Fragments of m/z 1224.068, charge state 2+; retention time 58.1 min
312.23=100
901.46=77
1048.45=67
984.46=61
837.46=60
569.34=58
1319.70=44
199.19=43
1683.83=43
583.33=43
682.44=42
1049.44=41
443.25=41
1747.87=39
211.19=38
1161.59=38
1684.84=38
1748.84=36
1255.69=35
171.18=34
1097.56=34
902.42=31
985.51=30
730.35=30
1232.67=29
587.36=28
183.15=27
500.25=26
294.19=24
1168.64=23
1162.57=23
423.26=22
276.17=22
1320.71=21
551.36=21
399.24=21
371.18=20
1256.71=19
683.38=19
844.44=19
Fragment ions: 276.17 -> y2 +EK, 423.26 -> y3 +F, 583.33 -> y4 +C(cam), 730.35 -> y5 +M(ox), 844.44 -> y6 +N, 901.46 -> y7 +G, 1048.45 -> y8 +F, 1161.59 -> y9 +L, 1232.67 -> y10 +A, 1319.70 -> y11 +S, 1747.87 -> y15, 199.19 -> b2 +TP, 312.23 -> b3 +I, 443.25 -> b4 +M, 500.25 -> b5 +G, 587.36 -> b6 +S, 294.19 -> b3-H2O, 569.34 -> b6-H2O, 682.44 -> b7-H2O, 171.18 -> a2, 683.38 -> b7-H2O M+1, 902.42 -> y7 M+1, 1049.44 -> y8 M+1, 1162.57 -> y9 M+1, 1320.71 -> y11 M+1, 1748.84 -> y15 M+1
Top hit: TPIMGSIGDQQSALFGNM(ox)C(cam)FEK (99%)
PTMs: oxidation on M18 and carbamidomethylation on C19; Calculated monoisotopic mass: 2446.0967 Da; Explained intensity: 68%; Backbone bonds with an ion: 16 of 21; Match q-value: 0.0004; Source protein: Glycerol kinase, glycosomal (GK, Q9NJP9); Location: 246-267; Observed mass: 2446.121 Da; Order not shown by the fragments: T1-P2, G8-Q11, E21-K22

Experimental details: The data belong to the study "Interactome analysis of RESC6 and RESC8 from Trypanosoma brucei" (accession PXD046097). Biological source: Trypanosoma brucei. Recorded for this sample: strain: procyclic form 29-13; material: mitochondrial extract; extract: streptavidin pulldown of biotinylated proteins; genotype: parental (no TurboID). The proteins underwent trypsin digestion. Instrument: Orbitrap Fusion Lumos (fragmentation by HCD). Fragment masses are of low resolution, good to about 0.5 m/z.